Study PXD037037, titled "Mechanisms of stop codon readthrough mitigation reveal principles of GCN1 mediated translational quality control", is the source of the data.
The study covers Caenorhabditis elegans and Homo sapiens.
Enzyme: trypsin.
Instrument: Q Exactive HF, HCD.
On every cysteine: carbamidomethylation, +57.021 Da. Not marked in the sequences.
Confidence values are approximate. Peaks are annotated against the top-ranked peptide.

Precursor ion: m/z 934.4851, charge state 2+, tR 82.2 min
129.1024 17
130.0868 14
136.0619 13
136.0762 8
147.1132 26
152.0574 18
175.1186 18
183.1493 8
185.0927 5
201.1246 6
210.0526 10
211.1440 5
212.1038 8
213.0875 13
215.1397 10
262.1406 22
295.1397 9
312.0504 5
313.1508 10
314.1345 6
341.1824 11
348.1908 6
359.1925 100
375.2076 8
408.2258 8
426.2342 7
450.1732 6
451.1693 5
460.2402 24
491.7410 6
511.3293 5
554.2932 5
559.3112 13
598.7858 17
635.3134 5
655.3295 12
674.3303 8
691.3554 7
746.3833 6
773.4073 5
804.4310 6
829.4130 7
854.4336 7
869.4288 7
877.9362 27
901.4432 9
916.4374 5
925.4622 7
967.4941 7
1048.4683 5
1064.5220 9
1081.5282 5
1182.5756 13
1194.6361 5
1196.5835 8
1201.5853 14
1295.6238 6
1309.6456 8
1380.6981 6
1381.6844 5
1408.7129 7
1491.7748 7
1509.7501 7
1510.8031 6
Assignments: 359.19 [y3] | 877.94 [y16²⁺] | 147.11 [y1] | 460.24 [y4] | 262.14 [y2] | 129.10 [y1-H2O] | 130.09 [y1-NH3] | 1201.59 [y10] | 559.31 [y5] | 213.09 [internal-PD] | 655.33 [b12²⁺] | 341.18 [y3-H2O] | 215.14 [internal-TI] | 313.15 [internal-PGGT] | 1064.52 [y9] | 408.23 [b5-H2O] | 212.10 [internal-PGG] | 674.33 [y6] | 183.15 [a2] | 136.08 [imm(Y)] | 1309.65 [b12] | 829.41 [y15²⁺] | 1408.71 [b13] | 1509.75 [b14] | 426.23 [b5] | 967.49 [b9] | 1491.77 [b14-H2O] | 925.46 [prec-H2O²⁺] | 869.43 [y16-NH3²⁺] | 746.38 [b14-H2O²⁺] | 804.43 [b8] | 201.12 [internal-VT] | 314.13 [internal-TPD] | 185.09 [internal-PD-CO] | 773.41 [y7] | 211.14 [b2] | 554.29 [internal-PGGTIQ] | 1194.64 [b11]
Leading candidate: IPGGTIQHYQVDVTPDK [99%]
Chemical formula: C83H130N22O27
Monoisotopic mass: 1866.9476 Da
Precursor error: +4.3 ppm
Matched intensity: 69%
Species: Caenorhabditis elegans
Neutral mass: 1866.956 Da
Residues whose order the peaks leave open: G3-T5, I6-Q7